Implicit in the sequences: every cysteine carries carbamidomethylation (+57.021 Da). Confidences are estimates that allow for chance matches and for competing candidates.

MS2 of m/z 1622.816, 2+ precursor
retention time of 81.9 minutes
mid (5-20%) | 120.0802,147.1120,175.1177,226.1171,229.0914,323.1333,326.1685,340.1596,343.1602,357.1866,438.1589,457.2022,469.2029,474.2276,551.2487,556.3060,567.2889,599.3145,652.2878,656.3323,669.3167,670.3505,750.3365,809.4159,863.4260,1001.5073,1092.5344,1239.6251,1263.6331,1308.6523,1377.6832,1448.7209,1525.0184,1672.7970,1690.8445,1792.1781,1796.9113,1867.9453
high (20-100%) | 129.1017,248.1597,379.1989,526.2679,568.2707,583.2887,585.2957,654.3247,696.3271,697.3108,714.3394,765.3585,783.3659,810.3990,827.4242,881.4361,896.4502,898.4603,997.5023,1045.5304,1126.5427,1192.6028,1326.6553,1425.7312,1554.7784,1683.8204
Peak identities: 120.0802: imm(F) | 129.1017: y1-H2O+ | 147.1120: y1+ | 229.0914: internal-NN | 248.1597: y2+ | 343.1602: b3+ | 357.1866: internal-NNK | 379.1989: y3+ | 457.2022: b4+ | 526.2679: y4+ | 567.2889: b5-H2O+ | 568.2707: b5-NH3+ | 583.2887: y5+ | 585.2957: b5+ | 654.3247: y6+ | 696.3271: b6-H2O+ | 697.3108: b6-NH3+ | 714.3394: b6+ | 765.3585: y7-H2O+ | 783.3659: y7+ | 809.4159: b7-H2O+ | 810.3990: b7-NH3+ | 827.4242: b7+ | 881.4361: b8-NH3+ | 896.4502: y8+ | 898.4603: b8+ | 997.5023: y9+ | 1045.5304: b9+ | 1126.5427: y10+ | 1192.6028: b10+ | 1239.6251: y11+ | 1263.6331: b11+ | 1308.6523: y12-H2O+ | 1326.6553: y12+ | 1377.6832: b12+ | 1425.7312: y13+ | 1448.7209: b13+ | 1554.7784: y14+ | 1683.8204: y15+ | 1690.8445: b15+ | 1796.9113: y16+ | 1867.9453: y17+
Peptide candidates: {"LDNNKELAFFANALEEVSIETIEAGFMTK": "near certain, 99%"}
PTMs: none | Theoretical neutral mass: 3243.6009 Da | Matched intensity: 81% | Protein: Isocitrate dehydrogenase [NADP] cytoplasmic (IDH1, O75874) | Species: Homo sapiens | Observed mass: 3243.617 Da

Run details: Species of origin: Homo sapiens. Experimental condition: clinical group: histologically normal; time: fetal; material: liver; extract: basic reversed-phase peptide fractionation; method: basic reversed-phase fractionation, LTQ Orbitrap Elite; fraction: 01. The proteins underwent trypsin digestion. The method of fragmentation was HCD.